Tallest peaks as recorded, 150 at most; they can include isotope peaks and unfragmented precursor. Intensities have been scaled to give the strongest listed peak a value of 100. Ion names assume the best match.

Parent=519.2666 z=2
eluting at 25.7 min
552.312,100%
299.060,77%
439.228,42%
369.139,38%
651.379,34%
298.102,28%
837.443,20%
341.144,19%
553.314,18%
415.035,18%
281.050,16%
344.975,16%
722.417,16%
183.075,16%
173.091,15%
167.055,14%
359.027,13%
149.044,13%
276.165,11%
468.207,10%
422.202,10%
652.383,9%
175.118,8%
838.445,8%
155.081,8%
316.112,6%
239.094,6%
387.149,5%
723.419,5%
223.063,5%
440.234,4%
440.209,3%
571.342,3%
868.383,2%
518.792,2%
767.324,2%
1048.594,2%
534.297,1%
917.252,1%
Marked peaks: y1 175.118; y2 276.165; y3 439.228; y4 552.312; y5 651.379; y6 722.417; y7 837.443; b3 316.112; b4 387.149; y3-NH3 422.202; y4-H2O 534.297; b2-H2O 183.075; b3-H2O 298.102; b4-H2O 369.139; b5-H2O 468.207; a2 173.091; y3 isotope 440.234; y4 isotope 553.314; y5 isotope 652.383; y6 isotope 723.419; y7 isotope 838.445
Candidate sequences:
#1 EADAVLYTR 0.99
PTMs: none; Formula: C45H72N12O16; Theoretical neutral mass: 1036.5189 Da; Precursor mass error: -0.3 ppm; Matched intensity: 65%; Cleavages seen: 7 of 8; From protein: Glutamine--fructose-6-phosphate aminotransferase [isomerizing] (glmS, O68956); Residues: 399-407; Protein's organism: Mycolicibacterium smegmatis; Observed mass: 1036.519 Da

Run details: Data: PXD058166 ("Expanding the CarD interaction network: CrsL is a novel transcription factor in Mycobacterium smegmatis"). Organism(s): Mycolicibacterium smegmatis. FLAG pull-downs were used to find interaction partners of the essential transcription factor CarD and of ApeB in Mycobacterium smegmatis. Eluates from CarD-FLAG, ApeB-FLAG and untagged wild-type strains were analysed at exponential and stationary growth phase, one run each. The sample: material: cells; genotype: ApeB-FLAG; treatment: anhydrotetracycline induction; dose: 10 ng/mL anhydrotetracycline; time: stationary phase (24 h); medium: Middlebrook 7H9 with 0.2% glycerol and 0.05% Tween 80; extract: anti-FLAG immunoprecipitation eluate. Digest: trypsin. Instrument and fragmentation method: Orbitrap Fusion Lumos, HCD.